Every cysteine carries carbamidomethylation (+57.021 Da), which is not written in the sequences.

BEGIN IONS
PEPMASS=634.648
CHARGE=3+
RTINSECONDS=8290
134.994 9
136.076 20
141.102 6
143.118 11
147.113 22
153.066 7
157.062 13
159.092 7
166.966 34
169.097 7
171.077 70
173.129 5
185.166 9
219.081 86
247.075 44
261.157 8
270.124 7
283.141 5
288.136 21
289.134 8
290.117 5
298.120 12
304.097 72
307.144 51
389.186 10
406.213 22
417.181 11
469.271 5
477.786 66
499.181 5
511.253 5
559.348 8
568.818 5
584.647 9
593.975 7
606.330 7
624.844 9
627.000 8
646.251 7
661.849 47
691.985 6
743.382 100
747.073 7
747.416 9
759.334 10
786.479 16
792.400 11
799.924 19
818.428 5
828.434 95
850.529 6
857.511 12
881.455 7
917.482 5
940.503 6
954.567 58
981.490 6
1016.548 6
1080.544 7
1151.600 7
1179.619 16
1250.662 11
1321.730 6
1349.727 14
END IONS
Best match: N(deam)MGLYGERVGAFTVVCK
Confidence: 0.98
Mods: deamidation on N1
Molecular formula: C83H132N22O25S2
Calculated monoisotopic mass: 1900.9175 Da
Backbone bonds with an ion: 10 of 16
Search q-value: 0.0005
Precursor neutral mass: 1900.922 Da
Residues the ladder does not order: N1-M2, G6-E7, R8-V9, G10-F12, T13-V14
Fragment matches: 743.382 y13²⁺; 828.434 y15²⁺; 219.081 a2; 304.097 b3; 307.144 y2; 661.849 y12²⁺; 247.075 b2; 147.113 y1; 406.213 y3; 136.076 Imm-Y; 799.924 y14²⁺; 417.181 b4; 389.186 y3-NH3; 289.134 y2-H2O; 606.330 y5; 881.455 y8; 290.117 y2-NH3; 568.818 y10²⁺

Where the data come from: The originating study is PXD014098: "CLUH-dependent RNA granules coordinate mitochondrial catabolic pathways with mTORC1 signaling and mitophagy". The sample under study is from Mus musculus. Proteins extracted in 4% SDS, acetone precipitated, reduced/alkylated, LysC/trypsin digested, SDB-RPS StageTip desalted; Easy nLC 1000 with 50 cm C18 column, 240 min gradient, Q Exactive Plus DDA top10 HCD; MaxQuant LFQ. Protease used: trypsin. Fragmentation | HCD.